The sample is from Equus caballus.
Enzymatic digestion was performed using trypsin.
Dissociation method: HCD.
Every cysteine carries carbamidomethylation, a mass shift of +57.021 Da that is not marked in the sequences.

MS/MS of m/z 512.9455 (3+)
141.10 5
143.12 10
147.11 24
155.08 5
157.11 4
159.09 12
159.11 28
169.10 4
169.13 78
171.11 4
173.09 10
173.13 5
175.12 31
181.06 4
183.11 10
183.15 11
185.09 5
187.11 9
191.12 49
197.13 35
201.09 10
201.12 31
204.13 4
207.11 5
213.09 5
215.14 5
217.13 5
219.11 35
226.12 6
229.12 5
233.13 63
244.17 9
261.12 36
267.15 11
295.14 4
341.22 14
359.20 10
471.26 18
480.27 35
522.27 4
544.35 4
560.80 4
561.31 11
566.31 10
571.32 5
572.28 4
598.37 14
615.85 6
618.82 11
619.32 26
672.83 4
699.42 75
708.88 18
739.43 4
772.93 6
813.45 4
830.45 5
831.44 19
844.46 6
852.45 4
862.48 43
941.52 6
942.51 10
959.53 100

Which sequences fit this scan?
FAYPVPYTTRPPK
Confidence: high

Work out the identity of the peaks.
y1 (147.11) | y2 (244.17) | y3 (341.22) | y3++ (171.11) | y5 (598.37) | y6 (699.42) | y7 (862.48) | y8 (959.53) | y8++ (480.27) | b2 (219.11) | y7-H2O (844.46) | y8-H2O (941.52) | y8-NH3 (942.51) | y8-H2O++ (471.26) | a2 (191.12) | int. PV-CO (169.13) | int. PV (197.13) | int. YP-CO (233.13) | int. YP (261.12) | int. TTR (359.20) | int. YTTR (522.27) | int. PYTTR (619.32)

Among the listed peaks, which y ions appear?
y1, y2, y3, y5, y6, y7 and y8.

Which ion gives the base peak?
That's y8 at m/z 959.53, in other words the last 8 residues (PYTTRPPK), charge 1+.

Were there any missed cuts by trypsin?
No.